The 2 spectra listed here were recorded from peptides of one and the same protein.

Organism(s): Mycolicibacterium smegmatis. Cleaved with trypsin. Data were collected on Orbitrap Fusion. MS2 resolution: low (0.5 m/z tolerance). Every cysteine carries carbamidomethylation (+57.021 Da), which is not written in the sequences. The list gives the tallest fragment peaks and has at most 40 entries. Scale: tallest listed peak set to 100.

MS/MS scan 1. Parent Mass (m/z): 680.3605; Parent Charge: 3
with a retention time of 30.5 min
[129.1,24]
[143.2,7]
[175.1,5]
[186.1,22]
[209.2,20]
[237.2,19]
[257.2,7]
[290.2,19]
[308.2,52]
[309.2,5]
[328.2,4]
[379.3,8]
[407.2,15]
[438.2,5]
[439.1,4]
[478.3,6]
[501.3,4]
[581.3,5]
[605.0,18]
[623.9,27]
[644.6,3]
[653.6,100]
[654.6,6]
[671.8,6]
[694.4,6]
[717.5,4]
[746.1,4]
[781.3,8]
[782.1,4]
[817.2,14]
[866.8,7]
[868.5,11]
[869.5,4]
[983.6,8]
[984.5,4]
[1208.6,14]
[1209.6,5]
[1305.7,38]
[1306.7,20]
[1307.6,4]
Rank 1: AVHVAAGKPPQDSSLAATYR [very strong, 99%]
Identified fragments: 143.2 -> a2, 175.1 -> y1, 290.2 -> b3-H2O, 308.2 -> b3, 379.3 -> a4, 407.2 -> b4, 478.3 -> b5, 581.3 -> y5, 605.0 -> y11^2, 623.9 -> y18^3, 644.6 -> y12-H2O^2, 653.6 -> y12^2, 694.4 -> y6, 746.1 -> y14^2, 817.2 -> y16^2, 866.8 -> y17^2, 868.5 -> y8, 869.5 -> y8 iso1, 983.6 -> y9, 1208.6 -> y11, 1209.6 -> y11 iso1, 1305.7 -> y12, 1306.7 -> y12 iso1

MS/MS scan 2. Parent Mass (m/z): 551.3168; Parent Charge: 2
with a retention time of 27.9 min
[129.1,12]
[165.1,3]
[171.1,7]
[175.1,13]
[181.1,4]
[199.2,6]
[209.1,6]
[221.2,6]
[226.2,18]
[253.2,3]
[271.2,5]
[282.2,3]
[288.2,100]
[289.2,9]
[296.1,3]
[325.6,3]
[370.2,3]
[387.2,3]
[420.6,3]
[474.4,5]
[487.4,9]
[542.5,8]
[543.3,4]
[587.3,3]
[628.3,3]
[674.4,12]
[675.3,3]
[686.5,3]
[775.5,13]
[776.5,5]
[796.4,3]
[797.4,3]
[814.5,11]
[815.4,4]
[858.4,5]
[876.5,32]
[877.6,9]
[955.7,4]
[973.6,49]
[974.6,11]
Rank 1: KPTTSIADLR [very strong, 99%]
Identified fragments: 175.1 -> y1, 209.1 -> b2-NH3, 226.2 -> b2, 271.2 -> y2-NH3, 288.2 -> y2, 474.4 -> y4, 487.4 -> y9^2, 542.5 -> prec-H2O^2, 587.3 -> y5, 628.3 -> b6, 674.4 -> y6, 675.3 -> y6 iso1, 775.5 -> y7, 776.5 -> y7 iso1, 796.4 -> b8-H2O, 814.5 -> b8, 815.4 -> b8 iso1, 876.5 -> y8, 877.6 -> y8 iso1, 955.7 -> y9-H2O, 973.6 -> y9, 974.6 -> y9 iso1

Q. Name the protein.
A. Phosphoenolpyruvate carboxylase (ppc, A0QWX4).

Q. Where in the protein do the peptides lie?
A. AVHVAAGKPPQDSSLAATYR (114-133), KPTTSIADLR (754-763).

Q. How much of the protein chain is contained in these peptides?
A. They account for 30 of the protein's 933 residues (3%).